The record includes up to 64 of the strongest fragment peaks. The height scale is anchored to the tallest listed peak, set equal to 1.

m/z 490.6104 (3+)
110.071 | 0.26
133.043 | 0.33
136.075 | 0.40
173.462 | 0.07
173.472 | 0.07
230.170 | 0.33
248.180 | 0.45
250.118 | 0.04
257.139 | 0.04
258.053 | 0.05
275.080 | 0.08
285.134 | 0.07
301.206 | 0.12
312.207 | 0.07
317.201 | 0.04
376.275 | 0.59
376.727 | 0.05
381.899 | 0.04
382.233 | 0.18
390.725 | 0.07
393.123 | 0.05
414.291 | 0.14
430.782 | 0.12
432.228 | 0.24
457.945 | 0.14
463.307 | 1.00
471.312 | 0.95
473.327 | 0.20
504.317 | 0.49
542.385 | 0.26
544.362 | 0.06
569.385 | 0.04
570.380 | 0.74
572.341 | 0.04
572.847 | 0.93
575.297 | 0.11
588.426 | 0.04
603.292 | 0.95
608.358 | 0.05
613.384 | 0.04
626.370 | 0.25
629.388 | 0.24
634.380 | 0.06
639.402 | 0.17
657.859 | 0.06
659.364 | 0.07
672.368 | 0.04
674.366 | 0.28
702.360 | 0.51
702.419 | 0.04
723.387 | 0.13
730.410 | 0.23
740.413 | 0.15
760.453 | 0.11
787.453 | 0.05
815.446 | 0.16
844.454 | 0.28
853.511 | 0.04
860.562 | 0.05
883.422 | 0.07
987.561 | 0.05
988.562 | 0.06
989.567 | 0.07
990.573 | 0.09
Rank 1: [+229.1629]-AIGVC[+57.0215]NYSK[+229.1629]
Certainty: 99%
Modified residues: a TMT 6/10/11-plex tag on the N-terminus, carbamidomethylation on C5 and a TMT 6/10/11-plex tag on K9
Mass error: -1.4 ppm
Explained intensity: 46%
Protein: Reductase-like protein (CTHT_0011490, G0S0W6)
Protein positions: 158-166
Protein's organism: Chaetomium thermophilum
Neutral mass: 1468.809 Da
Fragment assignments: [(376.28, "y1"), (463.31, "y2"), (626.37, "y3"), (740.41, "y4"), (301.21, "b1"), (414.29, "b2"), (471.31, "b3"), (570.38, "b4"), (730.41, "b5"), (844.45, "b6"), (608.36, "y3-H2O"), (723.39, "y4-NH3"), (883.42, "y5-NH3"), (542.39, "a4"), (702.42, "a5"), (133.04, "imm. C(cam)"), (136.08, "imm. Y"), (230.17, "tag ion")]

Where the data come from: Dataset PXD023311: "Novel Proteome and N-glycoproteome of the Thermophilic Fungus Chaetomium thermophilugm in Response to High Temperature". Sampled organism(s): Thermochaetoides thermophila. Conditions of this sample: strain: CGMCC 3.17990; material: mycelium; medium: CCM medium; time: 3 days growth; temperature: 30, 50 and 55 °C mixed in one TMT set; fraction: 1. Digestion of the proteins employed trypsin. MS2 spectra: HCD, acquired on Q Exactive Plus.